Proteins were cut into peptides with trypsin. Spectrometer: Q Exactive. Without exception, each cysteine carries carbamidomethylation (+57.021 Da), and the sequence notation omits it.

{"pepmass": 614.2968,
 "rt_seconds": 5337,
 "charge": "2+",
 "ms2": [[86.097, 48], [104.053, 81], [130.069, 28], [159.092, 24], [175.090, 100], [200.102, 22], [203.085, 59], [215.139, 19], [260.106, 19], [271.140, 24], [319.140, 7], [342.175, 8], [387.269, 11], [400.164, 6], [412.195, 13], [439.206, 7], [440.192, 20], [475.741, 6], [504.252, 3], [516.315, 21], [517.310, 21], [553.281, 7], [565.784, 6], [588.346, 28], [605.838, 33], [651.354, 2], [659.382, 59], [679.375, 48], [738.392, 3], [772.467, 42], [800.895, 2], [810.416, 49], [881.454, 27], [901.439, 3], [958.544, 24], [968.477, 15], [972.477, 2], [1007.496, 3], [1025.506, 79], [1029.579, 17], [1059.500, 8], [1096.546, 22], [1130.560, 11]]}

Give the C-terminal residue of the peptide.
That is arginine (R).

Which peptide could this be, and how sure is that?
MAGSAMYELVR [almost certain]

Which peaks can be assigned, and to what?
- 175.090: a2
- 104.053: imm. M
- 1025.506: y9
- 203.085: b2
- 810.416: y6
- 679.375: y5
- 86.097: imm. L/I
- 881.454: y7
- 1096.546: y10
- 516.315: y4
- 260.106: b3
- 968.477: y8
- 387.269: y3
- 400.164: b5-18
- 475.741: y8-18^2+
- 1007.496: y9-18
- 504.252: y9-18^2+
Looks chimeric with: QAAWLAAGSVVR, 2+, precursor 614.84. Ions: b2 200.102, b3 271.140, y5 517.310, y6 588.346, y7 659.382, y8 772.467, y9 958.544, y10 1029.579